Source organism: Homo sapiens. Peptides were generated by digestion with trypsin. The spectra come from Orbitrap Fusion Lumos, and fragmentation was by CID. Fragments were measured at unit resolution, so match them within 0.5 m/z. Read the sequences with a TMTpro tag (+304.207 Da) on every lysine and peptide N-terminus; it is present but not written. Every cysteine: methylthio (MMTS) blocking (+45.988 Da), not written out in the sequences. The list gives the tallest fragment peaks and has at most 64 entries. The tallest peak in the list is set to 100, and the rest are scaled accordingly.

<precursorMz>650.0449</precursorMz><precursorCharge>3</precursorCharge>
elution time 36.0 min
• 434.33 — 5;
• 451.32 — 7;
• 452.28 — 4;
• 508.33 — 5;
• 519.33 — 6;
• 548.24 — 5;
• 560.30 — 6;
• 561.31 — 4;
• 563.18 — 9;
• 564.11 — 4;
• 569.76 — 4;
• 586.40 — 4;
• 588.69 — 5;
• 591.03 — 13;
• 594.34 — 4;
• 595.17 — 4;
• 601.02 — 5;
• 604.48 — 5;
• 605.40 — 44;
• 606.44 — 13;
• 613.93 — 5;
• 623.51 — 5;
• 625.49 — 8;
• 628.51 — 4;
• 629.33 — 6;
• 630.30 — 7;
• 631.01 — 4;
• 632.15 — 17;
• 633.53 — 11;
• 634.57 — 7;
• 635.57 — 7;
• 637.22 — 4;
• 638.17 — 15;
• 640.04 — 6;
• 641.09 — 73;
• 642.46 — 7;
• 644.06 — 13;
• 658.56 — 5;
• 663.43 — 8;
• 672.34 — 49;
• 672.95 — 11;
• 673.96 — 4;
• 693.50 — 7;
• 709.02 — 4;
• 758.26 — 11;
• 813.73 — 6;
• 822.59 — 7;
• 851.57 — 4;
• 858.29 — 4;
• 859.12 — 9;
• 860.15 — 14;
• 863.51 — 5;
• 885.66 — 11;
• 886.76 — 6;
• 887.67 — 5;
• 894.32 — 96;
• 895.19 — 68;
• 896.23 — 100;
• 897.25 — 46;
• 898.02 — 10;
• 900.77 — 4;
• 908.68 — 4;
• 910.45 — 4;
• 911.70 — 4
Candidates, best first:
1. EESSSSKPGK (prob. 0.99)
PTMs: only the fixed ones
Elemental formula: C65[13C]21H145N15[15N]6O28
Error: +1.8 ppm
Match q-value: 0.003
Measured neutral mass: 1947.113 Da
Stretches of unproven order: E2-K7
Marked peaks: y1 (451.32) | y2 (508.33) | y3 (605.40) | y9++ (758.26) | b7++ (672.34) | b2 or y5++ (563.18) | precursor-H2O+++ (644.06)